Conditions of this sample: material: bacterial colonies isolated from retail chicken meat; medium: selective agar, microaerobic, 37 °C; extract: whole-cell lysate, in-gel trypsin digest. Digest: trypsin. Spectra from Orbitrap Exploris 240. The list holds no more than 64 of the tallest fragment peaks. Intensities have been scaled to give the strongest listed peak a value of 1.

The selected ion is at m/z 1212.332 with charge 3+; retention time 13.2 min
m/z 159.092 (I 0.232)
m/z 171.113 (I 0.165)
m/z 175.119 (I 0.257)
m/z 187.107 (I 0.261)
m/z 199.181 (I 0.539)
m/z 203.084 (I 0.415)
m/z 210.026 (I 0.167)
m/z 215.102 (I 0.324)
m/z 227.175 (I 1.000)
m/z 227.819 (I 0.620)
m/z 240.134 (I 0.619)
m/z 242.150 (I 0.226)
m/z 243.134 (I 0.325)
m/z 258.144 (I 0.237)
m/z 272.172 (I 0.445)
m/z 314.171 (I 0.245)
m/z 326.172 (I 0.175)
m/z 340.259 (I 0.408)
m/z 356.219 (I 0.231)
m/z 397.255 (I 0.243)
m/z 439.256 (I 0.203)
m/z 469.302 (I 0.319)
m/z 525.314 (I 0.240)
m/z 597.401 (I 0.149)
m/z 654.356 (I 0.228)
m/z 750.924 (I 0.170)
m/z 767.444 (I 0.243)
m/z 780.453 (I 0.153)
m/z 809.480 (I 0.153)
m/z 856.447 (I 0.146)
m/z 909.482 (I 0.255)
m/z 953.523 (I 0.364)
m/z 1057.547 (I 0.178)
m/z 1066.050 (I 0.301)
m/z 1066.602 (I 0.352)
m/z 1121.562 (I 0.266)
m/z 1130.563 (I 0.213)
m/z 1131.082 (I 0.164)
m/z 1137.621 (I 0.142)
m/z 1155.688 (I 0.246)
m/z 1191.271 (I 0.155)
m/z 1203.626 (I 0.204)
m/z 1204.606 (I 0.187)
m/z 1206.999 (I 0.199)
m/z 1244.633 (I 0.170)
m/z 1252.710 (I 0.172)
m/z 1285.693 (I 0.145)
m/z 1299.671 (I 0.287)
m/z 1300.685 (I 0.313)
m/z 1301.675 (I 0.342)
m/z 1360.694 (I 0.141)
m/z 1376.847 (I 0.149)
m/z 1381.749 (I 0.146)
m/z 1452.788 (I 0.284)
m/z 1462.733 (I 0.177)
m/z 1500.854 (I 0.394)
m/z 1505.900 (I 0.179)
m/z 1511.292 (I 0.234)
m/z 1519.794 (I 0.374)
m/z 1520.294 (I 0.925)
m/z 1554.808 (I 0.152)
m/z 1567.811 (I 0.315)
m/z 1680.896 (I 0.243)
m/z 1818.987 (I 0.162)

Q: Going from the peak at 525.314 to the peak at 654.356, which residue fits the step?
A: Gap: 129.042 | Match: glutamate (E) | Residue mass: 129.043

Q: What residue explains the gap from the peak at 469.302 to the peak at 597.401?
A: It works out to 128.099, which fits lysine (K) (residue mass 128.095).

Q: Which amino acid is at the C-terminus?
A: Lysine (K).

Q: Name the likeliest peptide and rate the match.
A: LLLEKPDLLLLDEPTNHLDAESVLWLEQHLK
Estimated confidence: secure, 99%
Also possible: none

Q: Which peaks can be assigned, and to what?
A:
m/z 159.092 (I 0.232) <immonium W>
m/z 171.113 (I 0.165) <none>
m/z 175.119 (I 0.257) <none>
m/z 187.107 (I 0.261) <internal-SV>
m/z 199.181 (I 0.539) <a2>
m/z 203.084 (I 0.415) <none>
m/z 210.026 (I 0.167) <none>
m/z 215.102 (I 0.324) <none>
m/z 227.175 (I 1.000) <b2>
m/z 227.819 (I 0.620) <none>
m/z 240.134 (I 0.619) <internal-EK-H2O>
m/z 242.150 (I 0.226) <none>
m/z 243.134 (I 0.325) <internal-LE>
m/z 258.144 (I 0.237) <internal-EK>
m/z 272.172 (I 0.445) <none>
m/z 314.171 (I 0.245) <none>
m/z 326.172 (I 0.175) <internal-PDL>
m/z 340.259 (I 0.408) <b3>
m/z 356.219 (I 0.231) <internal-LLE>
m/z 397.255 (I 0.243) <y3>
m/z 439.256 (I 0.203) <internal-PDLL>
m/z 469.302 (I 0.319) <b4>
m/z 525.314 (I 0.240) <y4>
m/z 597.401 (I 0.149) <b5>
m/z 654.356 (I 0.228) <y5>
m/z 750.924 (I 0.170) <none>
m/z 767.444 (I 0.243) <y6>
m/z 780.453 (I 0.153) <none>
m/z 809.480 (I 0.153) <b7>
m/z 856.447 (I 0.146) <none>
m/z 909.482 (I 0.255) <y15^2+>
m/z 953.523 (I 0.364) <y7>
m/z 1057.547 (I 0.178) <none>
m/z 1066.050 (I 0.301) <none>
m/z 1066.602 (I 0.352) <y8>
m/z 1121.562 (I 0.266) <y19-NH3^2+>
m/z 1130.563 (I 0.213) <none>
m/z 1131.082 (I 0.164) <none>
m/z 1137.621 (I 0.142) <none>
m/z 1155.688 (I 0.246) <none>
m/z 1191.271 (I 0.155) <none>
m/z 1203.626 (I 0.204) <none>
m/z 1204.606 (I 0.187) <none>
m/z 1206.999 (I 0.199) <none>
m/z 1244.633 (I 0.170) <none>
m/z 1252.710 (I 0.172) <y10>
m/z 1285.693 (I 0.145) <none>
m/z 1299.671 (I 0.287) <none>
m/z 1300.685 (I 0.313) <y22^2+>
m/z 1301.675 (I 0.342) <none>
m/z 1360.694 (I 0.141) <none>
m/z 1376.847 (I 0.149) <b12>
m/z 1381.749 (I 0.146) <y11>
m/z 1452.788 (I 0.284) <y12>
m/z 1462.733 (I 0.177) <none>
m/z 1500.854 (I 0.394) <none>
m/z 1505.900 (I 0.179) <b13>
m/z 1511.292 (I 0.234) <y26-NH3^2+>
m/z 1519.794 (I 0.374) <y26^2+>
m/z 1520.294 (I 0.925) <y26^2+ 13C>
m/z 1554.808 (I 0.152) <none>
m/z 1567.811 (I 0.315) <y13>
m/z 1680.896 (I 0.243) <y14>
m/z 1818.987 (I 0.162) <none>

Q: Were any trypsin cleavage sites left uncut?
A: Zero.

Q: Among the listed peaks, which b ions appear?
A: b2, b3, b4, b5, b7, b12 and b13.

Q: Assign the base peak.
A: Identity of m/z 227.175: b2 - the first 2 residues (LL), charge 1+.